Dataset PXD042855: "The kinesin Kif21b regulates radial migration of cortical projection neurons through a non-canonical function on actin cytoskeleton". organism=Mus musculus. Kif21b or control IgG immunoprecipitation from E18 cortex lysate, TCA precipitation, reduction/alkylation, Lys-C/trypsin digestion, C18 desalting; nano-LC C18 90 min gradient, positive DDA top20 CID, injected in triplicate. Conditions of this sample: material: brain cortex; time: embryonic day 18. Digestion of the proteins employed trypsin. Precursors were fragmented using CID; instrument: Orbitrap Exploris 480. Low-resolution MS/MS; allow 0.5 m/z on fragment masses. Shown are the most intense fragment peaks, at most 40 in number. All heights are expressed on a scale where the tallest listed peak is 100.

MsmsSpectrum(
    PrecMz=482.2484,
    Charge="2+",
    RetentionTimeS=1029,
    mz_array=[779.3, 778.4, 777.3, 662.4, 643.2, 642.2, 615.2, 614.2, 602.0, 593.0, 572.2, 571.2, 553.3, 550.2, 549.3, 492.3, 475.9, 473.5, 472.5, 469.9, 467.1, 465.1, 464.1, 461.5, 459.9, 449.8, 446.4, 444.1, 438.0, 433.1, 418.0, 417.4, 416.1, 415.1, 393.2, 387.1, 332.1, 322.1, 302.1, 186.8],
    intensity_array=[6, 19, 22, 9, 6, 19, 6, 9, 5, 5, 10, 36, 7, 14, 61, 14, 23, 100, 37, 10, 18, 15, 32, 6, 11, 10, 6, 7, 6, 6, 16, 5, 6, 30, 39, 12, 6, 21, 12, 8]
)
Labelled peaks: 322.1 -> y2, 393.2 -> y3, 492.3 -> y4, 549.3 -> y5, 662.4 -> y6, 777.3 -> y7, 302.1 -> b3, 415.1 -> b4, 571.2 -> b6, 642.2 -> b7, 553.3 -> b6-H2O, 387.1 -> a4, 444.1 -> a5, 614.2 -> a7, 473.5 -> p-H2O 2+, 416.1 -> b4 isotope, 550.2 -> y5 isotope, 572.2 -> b6 isotope, 643.2 -> b7 isotope
Putative peptide: GEDLGVAFR - firm
PTMs: none
Theoretical neutral mass: 962.4821 Da
Precursor mass error: +0.1 ppm
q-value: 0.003
Protein's organism: Mus musculus
Observed mass: 962.482 Da
Termini: one end was not made by the enzyme
Order taken from the database: G1-E2, F8-R9